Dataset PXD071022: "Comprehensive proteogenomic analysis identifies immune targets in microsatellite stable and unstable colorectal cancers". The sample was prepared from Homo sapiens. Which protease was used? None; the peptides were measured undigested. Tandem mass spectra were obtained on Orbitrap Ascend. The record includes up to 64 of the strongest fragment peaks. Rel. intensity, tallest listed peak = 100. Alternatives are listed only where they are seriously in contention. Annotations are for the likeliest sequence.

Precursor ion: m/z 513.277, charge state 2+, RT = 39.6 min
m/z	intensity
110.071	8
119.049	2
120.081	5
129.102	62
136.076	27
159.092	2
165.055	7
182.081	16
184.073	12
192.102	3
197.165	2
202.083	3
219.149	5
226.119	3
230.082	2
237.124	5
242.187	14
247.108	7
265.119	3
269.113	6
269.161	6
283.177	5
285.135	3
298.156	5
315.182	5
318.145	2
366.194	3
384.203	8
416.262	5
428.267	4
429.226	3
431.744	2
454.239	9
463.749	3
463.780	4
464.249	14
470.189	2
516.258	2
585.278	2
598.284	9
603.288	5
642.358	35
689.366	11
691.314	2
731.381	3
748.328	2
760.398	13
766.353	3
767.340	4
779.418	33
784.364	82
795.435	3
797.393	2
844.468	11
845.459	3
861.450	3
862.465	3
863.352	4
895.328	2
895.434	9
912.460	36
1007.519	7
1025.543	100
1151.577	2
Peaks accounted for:
ion	m/z
y(1) +Y	182.081
y(2) +S	269.113
y(4) +NS	470.189
y(5) +K	598.284
y(6) +W	784.364
y(7) +K	912.460
b(2) +LK	242.187
b(3) +W	428.267
b(7)	844.468
y(6)-18	766.353
y(6)-17	767.340
y(7)-17	895.434
precursor	1025.543
WKN internal	429.226
WKNS internal	516.258
Y immonium	136.076
W immonium	159.092
Peptide: LKWKNSSY
Match confidence: firm, 99%
Alternative assignments: nothing close
PTMs: none
Matched intensity: 49%
Cleavages seen: 6 of 7
Species: Homo sapiens
Precursor neutral mass: 1024.539 Da